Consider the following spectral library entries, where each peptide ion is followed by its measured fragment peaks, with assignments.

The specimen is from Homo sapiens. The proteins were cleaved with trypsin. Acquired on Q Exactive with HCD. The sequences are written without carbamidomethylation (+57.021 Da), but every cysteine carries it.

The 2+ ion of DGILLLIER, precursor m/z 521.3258
86.097|100 [imm(L/I)] / 756.504|33 [y6] / 301.063|33 / 299.065|31 / 643.420|23 [y5] /
530.339|18 [y4] / 286.143|16 [b3] / 136.077|12 / 167.057|11 / 175.120|11 [y1] /
120.082|10 / 417.042|10 / 258.147|9 [a3] / 149.047|9 / 422.207|9 /
346.979|8 / 417.251|8 [y3] / 394.214|7 / 129.103|7 / 199.181|6 [IL-CO internal] /
223.067|6 / 212.165|6 / 110.073|6 / 261.162|5 / 73.048|5 /
361.031|5 / 84.045|5 [imm(E-H2O)] / 399.223|4 [b4] / 283.052|4 / 227.178|4 [IL internal] /
239.097|4 / 91.058|4 / 235.110|4 / 84.081|4 / 173.057|4 [b2] /
169.056|4 / 187.144|3 / 133.062|3 / 344.984|3 / 282.054|3 /
281.055|3 / 159.093|3 / 304.167|3 [y2] / 102.056|3 [imm(E)] / 156.076|3 /
365.186|2 / 100.471|2 / 201.124|2 / 300.948|2 / 74.061|2 /
215.145|2 / 88.040|2 [a1] / 101.072|2 / 183.150|2 / 345.979|2 /
87.056|2 / 360.032|2 / 147.114|2 / 227.117|2 / 300.133|2 /
75.045|2 / 130.087|2
Reliability: 0.99

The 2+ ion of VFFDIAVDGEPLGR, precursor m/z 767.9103
120.082|100 [imm(F)] / 136.077|88 / 913.487|58 [y9] / 185.131|55 / 110.073|54 /
842.450|47 [y8] / 157.136|45 / 404.232|41 / 185.167|38 / 953.508|34 /
743.367|33 [y7] / 175.122|32 [y1] / 247.150|31 [b2] / 628.341|31 [y6] / 840.437|31 /
219.152|30 [a2] / 201.128|23 / 1141.626|23 / 1109.561|22 / 509.248|22 [b4] /
278.117|21 / 590.296|20 / 986.406|20 / 129.103|19 / 1066.595|19 /
1288.634|18 [y12] / 914.472|18 / 606.287|17 / 1101.459|17 / 159.094|16 /
442.281|16 [y4] / 173.131|16 / 147.114|16 / 1179.666|16 / 703.368|15 /
519.252|15 / 1003.001|14 / 410.175|14 [FFD internal] / 133.044|14 / 1002.486|14 /
603.322|14 / 716.395|13 / 1227.680|13 / 1256.596|13 / 1026.565|13 [y10] /
211.147|12 / 213.161|12 / 843.432|12 / 908.470|12 / 272.172|12 /
698.372|12 / 1142.591|11 / 187.146|11 / 794.350|11 / 199.183|11 /
385.226|11 / 807.355|11 / 127.087|11 / 1207.641|11 / 189.090|11 /
704.345|11 / 959.494|11 / 183.115|11 / 929.397|10 / 770.406|10 /
537.241|10 / 759.365|10 / 801.011|10 / 130.087|10 / 376.189|10 [FDI internal] /
909.008|9 / 870.478|9 / 1110.579|9 / 183.148|9 / 793.432|9 /
866.448|9 / 807.026|9 / 699.357|9 / 980.470|9 / 718.390|8 /
844.760|8 / 569.274|8 / 258.107|8 / 298.215|8 / 801.356|8 /
750.350|8 / 286.158|8 / 859.424|8 / 710.327|8 / 292.079|8 /
187.111|8 / 583.264|8 / 504.283|8 / 559.286|8 / 667.334|8 /
607.300|8 / 263.104|8 / 343.144|8 / 589.277|8 / 233.094|7
Reliability: 0.99

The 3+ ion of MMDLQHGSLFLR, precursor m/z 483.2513
120.082|100 [imm(F)] / 104.054|45 [imm(M)] / 244.168|34 / 692.416|32 [y6] / 263.105|30 /
110.073|28 [imm(H)] / 235.106|25 / 829.472|24 [y7] / 601.380|23 / 187.091|20 /
129.104|18 / 147.114|18 / 702.431|15 / 593.327|15 [y10^2] / 201.125|14 /
175.120|14 [y1] / 415.242|14 [y7^2] / 658.848|14 [y11^2] / 817.457|13 / 136.077|13 /
159.094|12 / 307.190|12 / 470.757|11 [y8-NH3^2] / 130.087|11 / 288.206|10 [y2] /
703.398|10 / 253.097|9 / 613.369|9 / 217.098|9 / 693.403|9 /
470.262|8 [y8-H2O^2] / 101.072|8 [imm(Q)] / 229.121|8 / 258.149|8 [GSL internal] / 375.228|7 /
602.365|7 / 142.070|7 / 102.056|6 / 245.130|6 / 301.191|6 /
635.394|6 [y5] / 157.136|5 / 226.159|5 / 535.814|5 [y9^2] / 346.183|5 /
342.706|5 / 368.118|5 / 593.839|5 / 799.439|5 / 247.077|5 /
173.094|5 / 658.417|5 / 556.279|5 / 587.382|5 / 342.158|5 /
242.153|5 / 120.102|5 / 461.212|5 / 518.292|4 / 103.055|4 /
130.068|4 / 474.282|4 / 170.062|4 / 185.131|4 / 957.537|4 [y8] /
326.173|4 / 746.390|4 / 583.317|4 / 459.261|4 / 185.165|4 /
357.259|4 / 197.130|4 / 199.110|4 / 580.274|4 / 171.115|3 /
364.161|3 / 190.075|3 / 378.238|3 / 400.226|3 / 358.214|3 /
158.092|3 [y1-NH3] / 465.142|3 / 156.079|3 / 327.145|3 / 370.219|3 /
167.085|3 / 143.118|3 / 193.099|3 / 169.098|3 / 260.198|3 /
355.132|3 / 360.162|3 [MDL internal] / 603.357|3 / 766.407|3 / 183.149|3 /
161.096|3 / 200.140|3 / 403.241|3 / 211.148|3 / 215.143|3
Reliability: 0.99